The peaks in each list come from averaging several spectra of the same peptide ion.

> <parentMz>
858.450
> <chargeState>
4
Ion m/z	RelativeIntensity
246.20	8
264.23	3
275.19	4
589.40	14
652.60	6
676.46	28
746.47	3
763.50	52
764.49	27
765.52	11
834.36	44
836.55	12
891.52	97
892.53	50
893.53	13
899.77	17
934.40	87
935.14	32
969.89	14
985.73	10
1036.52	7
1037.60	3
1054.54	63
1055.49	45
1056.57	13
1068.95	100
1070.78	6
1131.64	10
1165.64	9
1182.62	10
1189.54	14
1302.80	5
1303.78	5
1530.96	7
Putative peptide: ILGVHIMAPNAGEIIHEAVVALQYGASSEDVAR
How sure: highly likely
Other possibilities: none close
PTMs: none; Chemical formula: C151H244N42O47S; Calculated mass: 3429.7715 Da; Intensity explained: 77%
Assigned peaks:
  246.20 y2
  589.40 y5
  652.60 b13^2
  676.46 y6
  763.50 y7
  834.36 y8 or b16^2
  891.52 y9
  892.53 y9 13C
  934.40 b18^2
  1036.52 y10-18
  1054.54 y10
  1055.49 y10 13C
  1068.95 b21^2 or y31^3
  1165.64 y11-17
  1182.62 y11
  1189.54 b23^2
  1303.78 b13

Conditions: The sample derives from Zea mays. Peptides were fragmented with HCD. Fragments were measured at unit resolution, so match them within 0.5 m/z.